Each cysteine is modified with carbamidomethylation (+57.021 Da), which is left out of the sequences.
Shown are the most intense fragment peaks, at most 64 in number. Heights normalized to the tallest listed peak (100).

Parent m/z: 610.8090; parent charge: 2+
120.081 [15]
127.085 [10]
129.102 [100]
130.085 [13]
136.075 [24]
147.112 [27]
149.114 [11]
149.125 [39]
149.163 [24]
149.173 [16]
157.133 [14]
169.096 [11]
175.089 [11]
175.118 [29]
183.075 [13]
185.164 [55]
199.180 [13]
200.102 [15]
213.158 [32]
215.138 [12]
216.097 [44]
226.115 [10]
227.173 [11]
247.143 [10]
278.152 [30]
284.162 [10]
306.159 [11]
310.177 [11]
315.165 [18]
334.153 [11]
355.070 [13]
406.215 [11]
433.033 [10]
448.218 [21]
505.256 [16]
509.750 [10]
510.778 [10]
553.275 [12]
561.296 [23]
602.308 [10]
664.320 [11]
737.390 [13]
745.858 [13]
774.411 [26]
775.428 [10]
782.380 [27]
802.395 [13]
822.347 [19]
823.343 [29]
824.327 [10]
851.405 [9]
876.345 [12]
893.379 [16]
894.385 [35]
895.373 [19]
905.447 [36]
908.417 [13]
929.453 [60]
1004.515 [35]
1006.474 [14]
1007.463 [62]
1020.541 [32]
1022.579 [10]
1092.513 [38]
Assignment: KYFTQFCVK, probability 99%
PTMs: only the fixed ones | Chemical formula: C58H85N13O14S | Precursor error: -2.1 ppm | Matched intensity: 25% | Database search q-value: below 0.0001 | Protein match: Vacuolar protein sorting-associated protein 53 homolog (VPS53, Q5VIR6) | Taxon: Homo sapiens | Order taken from the database: T4-Q5, C7-V8
Interpreted peaks: y1 at 147.112 | y3 at 406.215 | y4 at 553.275 | y6 at 782.380 | y7 at 929.453 | y8 at 1092.513 | y1-H2O at 129.102 | y1-NH3 at 130.085 | y5-NH3 at 664.320 | F immonium at 120.081 | Y immonium at 136.075

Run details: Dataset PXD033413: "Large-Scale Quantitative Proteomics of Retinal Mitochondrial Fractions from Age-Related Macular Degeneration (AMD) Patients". The sample was taken from Homo sapiens. Experimental condition: material: retinal pigment epithelium, organelle-enriched fraction; clinical group: early AMD (Minnesota Grading System stage 2). Peptides were produced with trypsin as the protease. The mass spectrometer used for acquisition was Orbitrap Fusion Lumos.